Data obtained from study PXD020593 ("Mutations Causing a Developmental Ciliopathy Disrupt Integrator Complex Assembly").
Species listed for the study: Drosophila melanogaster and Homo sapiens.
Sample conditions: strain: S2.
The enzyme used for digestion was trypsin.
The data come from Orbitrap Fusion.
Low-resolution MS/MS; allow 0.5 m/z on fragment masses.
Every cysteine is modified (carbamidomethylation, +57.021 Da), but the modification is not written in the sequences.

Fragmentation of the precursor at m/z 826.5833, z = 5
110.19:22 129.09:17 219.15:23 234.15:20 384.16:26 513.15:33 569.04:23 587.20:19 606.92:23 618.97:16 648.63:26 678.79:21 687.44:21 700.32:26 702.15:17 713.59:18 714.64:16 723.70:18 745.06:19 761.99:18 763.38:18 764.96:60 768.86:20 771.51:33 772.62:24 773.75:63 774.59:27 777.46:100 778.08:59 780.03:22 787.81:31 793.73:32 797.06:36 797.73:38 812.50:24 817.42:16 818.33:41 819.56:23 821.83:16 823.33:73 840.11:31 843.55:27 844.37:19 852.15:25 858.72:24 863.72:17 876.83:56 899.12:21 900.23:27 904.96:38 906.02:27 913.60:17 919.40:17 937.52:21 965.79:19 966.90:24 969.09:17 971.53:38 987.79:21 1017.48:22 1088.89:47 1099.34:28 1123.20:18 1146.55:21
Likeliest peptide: FVHELHDEETSSEHCPVAAHLQSDHSHLQALSEHSK
Match probability: 0.99
PTMs: only the fixed ones | Chemical formula: C175H262N54O61S | Mass error: +0.5 ppm | Matched intensity: 32% | Bonds covered: 13 of 35 | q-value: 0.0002 | Observed mass: 4127.880 Da | Residues whose order the peaks leave open: F1-H3, L5-H6, D7-H14, P16-V17, H20-S23, H25-Q29, S32-H34, S35-K36
Ion assignments: 234.15 (y2 +SK); 587.20 (y5 +SEH); 700.32 (y6 +L); 771.51 (y7 +A); 687.44 (y12^2); 745.06 (y13^2 +D); 1146.55 (y21^2); 764.96 (y21^3); 818.33 (y22^3 +C); 384.16 (b3 +FVH); 513.15 (b4 +E); 763.38 (b6 +LH); 1017.48 (b17^2); 1088.89 (b19^2 +AA); 129.09 (y1-H2O); 219.15 (a2); 569.04 (b9^2 or y5-H2O); 919.40 (b15^2 or b24^3); 823.33 (p-H2O^5); 110.19 (imm H)